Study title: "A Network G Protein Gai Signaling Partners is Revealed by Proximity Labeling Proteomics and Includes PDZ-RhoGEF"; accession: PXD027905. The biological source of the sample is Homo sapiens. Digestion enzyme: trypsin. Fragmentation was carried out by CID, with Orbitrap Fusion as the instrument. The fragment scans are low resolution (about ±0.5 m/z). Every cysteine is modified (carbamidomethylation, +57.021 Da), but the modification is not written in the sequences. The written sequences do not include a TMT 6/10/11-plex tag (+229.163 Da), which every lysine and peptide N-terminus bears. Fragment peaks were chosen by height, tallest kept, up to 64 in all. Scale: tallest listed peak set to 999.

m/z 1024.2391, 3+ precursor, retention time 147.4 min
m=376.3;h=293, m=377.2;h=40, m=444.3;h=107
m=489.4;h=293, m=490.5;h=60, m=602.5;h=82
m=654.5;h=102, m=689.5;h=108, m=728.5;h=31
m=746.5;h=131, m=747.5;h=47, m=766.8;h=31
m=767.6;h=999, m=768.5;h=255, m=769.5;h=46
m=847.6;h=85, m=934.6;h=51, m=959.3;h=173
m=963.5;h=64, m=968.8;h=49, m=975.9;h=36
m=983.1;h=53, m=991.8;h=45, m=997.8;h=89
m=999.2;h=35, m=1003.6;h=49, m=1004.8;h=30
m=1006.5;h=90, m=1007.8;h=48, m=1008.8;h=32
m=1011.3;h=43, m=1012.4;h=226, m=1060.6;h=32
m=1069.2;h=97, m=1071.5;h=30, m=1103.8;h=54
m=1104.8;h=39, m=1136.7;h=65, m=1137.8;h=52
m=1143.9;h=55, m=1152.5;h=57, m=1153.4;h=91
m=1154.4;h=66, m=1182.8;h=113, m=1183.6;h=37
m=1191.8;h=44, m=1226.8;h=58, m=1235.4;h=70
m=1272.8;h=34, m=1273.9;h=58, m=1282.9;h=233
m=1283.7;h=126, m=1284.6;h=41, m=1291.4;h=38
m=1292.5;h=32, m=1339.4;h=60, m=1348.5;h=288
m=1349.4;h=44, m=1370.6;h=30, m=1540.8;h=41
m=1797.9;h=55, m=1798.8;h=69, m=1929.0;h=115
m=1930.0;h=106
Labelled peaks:
b5+: 767.6
y1+: 376.3
y2+: 489.4
b24++: 1348.5
b5+ M+1: 768.5
b23-H2O++: 1282.9
b16-H2O++: 959.3
y5+: 746.5
b21-H2O++: 1182.8
y4+: 689.5
b2+: 444.3
b4+: 654.5
b18++: 1069.2
y6+: 847.6
y3+: 602.5
b22++: 1235.4
y15+: 1798.8
y9+: 1136.7
b24-H2O++: 1339.4
y2+ M+1: 490.5
y20++: 1152.5
y9+ M+1: 1137.8
y7+: 934.6
y8-H2O+: 1003.6
y5+ M+1: 747.5
b21++: 1191.8
y1+ M+1: 377.2
b10+: 1272.8
y5-H2O+: 728.5
y8-H2O+ M+1: 1004.8
Interpretation: LTPLLPPPLTDMDSTLDSSTGSLLK
Confidence: almost certain, 99%
Mods: only the fixed ones
Molecular formula: C131[13C]8H234N28[15N]2O44S
Precursor error: +1.0 ppm
Explained intensity: 67%
Bonds covered: 12 of 24
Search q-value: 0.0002
Order not shown by the fragments: L1-T2, P3-L4, P6-T10, D11-L16, D17-S18